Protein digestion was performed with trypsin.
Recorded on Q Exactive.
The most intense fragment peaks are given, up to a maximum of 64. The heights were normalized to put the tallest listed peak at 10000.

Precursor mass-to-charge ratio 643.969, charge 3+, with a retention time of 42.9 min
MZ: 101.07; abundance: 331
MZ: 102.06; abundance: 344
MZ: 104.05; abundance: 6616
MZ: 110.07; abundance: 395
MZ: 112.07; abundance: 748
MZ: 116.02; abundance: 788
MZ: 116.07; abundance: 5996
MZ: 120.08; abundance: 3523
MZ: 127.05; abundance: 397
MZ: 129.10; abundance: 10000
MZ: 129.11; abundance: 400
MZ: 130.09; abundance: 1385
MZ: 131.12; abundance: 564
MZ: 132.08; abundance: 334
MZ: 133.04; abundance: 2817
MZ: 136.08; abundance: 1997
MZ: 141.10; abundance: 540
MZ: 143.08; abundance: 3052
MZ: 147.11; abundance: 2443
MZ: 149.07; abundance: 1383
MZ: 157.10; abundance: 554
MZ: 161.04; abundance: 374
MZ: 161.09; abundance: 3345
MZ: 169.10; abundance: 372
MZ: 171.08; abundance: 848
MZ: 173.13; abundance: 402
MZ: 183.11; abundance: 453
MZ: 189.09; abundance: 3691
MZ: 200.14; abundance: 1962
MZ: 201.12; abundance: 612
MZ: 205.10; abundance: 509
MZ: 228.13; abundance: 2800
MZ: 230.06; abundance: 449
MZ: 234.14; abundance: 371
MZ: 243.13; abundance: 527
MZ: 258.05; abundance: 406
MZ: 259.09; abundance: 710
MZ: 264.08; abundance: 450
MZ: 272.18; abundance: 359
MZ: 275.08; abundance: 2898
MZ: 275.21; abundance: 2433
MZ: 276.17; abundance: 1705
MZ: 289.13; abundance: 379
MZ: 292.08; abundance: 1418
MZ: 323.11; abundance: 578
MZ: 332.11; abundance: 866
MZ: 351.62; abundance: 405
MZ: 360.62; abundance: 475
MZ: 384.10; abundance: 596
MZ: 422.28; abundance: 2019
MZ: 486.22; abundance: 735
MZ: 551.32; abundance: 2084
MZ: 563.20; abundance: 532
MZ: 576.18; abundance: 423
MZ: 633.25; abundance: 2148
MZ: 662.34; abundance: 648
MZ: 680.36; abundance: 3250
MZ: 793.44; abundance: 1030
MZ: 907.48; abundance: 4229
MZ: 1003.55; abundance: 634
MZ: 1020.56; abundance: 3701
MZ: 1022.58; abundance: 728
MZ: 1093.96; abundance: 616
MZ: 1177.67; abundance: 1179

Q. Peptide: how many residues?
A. 16 residues.

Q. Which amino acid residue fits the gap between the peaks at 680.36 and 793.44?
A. gap=113.08; residue=leucine or isoleucine (L/I); residue mass=113.08

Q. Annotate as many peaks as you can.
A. {"y1 +K": 147.11, "y2 +K": 275.21, "y3 +F": 422.28, "y4 +E": 551.32, "y5 +E": 680.36, "y6 +I": 793.44, "y7 +N": 907.48, "b2 +ST": 189.09, "y1-H2O": 129.10, "y1-NH3": 130.09, "y5-H2O": 662.34, "y8-NH3": 1003.55, "b2-H2O": 171.08, "a2": 161.09, "int(GV)": 157.10, "int(LN-CO)": 200.14, "int(LN)": 228.13, "int(IE)": 243.13, "int(EE)": 259.09, "int(MC[Carbamidomethyl]-CO)": 264.08, "int(C[Carbamidomethyl]N)": 275.08, "int(FK)": 276.17, "int(MC[Carbamidomethyl])": 292.08, "int(NIEE)": 486.22, "imm E": 102.06, "imm M": 104.05, "imm F": 120.08, "imm C(cam)": 133.04}

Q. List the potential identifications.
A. {"STMC[Carbamidomethyl]NC[Carbamidomethyl]GVLNIEEFKK": "almost certain"}

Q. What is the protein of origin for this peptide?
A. Inosine 5-monophosphate dehydrogenase (guaB, S6A7W8, Treponema pedis), residues 456 to 471.

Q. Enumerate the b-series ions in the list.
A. b2.

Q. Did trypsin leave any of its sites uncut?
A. 1 found, after K15.